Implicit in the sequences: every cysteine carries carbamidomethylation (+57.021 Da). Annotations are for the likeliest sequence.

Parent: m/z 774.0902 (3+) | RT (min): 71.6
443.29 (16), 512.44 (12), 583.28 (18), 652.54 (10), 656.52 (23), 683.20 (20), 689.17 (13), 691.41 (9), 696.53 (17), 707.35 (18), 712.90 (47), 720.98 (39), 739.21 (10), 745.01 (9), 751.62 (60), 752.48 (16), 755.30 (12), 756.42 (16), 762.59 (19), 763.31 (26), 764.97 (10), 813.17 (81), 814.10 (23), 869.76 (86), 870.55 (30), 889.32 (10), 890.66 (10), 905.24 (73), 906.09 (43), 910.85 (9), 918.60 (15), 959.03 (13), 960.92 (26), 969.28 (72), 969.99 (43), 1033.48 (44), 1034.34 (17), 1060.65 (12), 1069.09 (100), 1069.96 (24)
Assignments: y4 (443.29), y13²⁺ (656.52), y14²⁺ (720.98), y16²⁺ (813.17), y17²⁺ (869.76), y18²⁺ (905.24), y19²⁺ (969.28), y20²⁺ (1033.48), y21³⁺ (712.90), b5 (512.44), b6 (583.28), b7 (696.53), b20-H2O²⁺ (959.03), y20³⁺ or b15-H2O²⁺ (689.17)
Candidate: ALAQQALALESAGAVRDLVGETH [good, 90%]
Mods: none; Calculated monoisotopic mass: 2319.2183 Da; Share of listed intensity explained: 48%; Backbone bonds with an ion: 9 of 22; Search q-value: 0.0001; Residues the ladder does not order: A1-L2, A8-L9, S11-V19, G20-H23

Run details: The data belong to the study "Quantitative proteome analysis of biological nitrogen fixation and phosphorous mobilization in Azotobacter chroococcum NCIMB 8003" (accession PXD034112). Conditions of this sample: organism: Azotobacter chroococcum; strain: NCIMB 8003; material: cells. The digest was prepared with trypsin. The fragmentation method was CID, and the measurements were made on Orbitrap Fusion. Fragment tolerance: 0.5 m/z.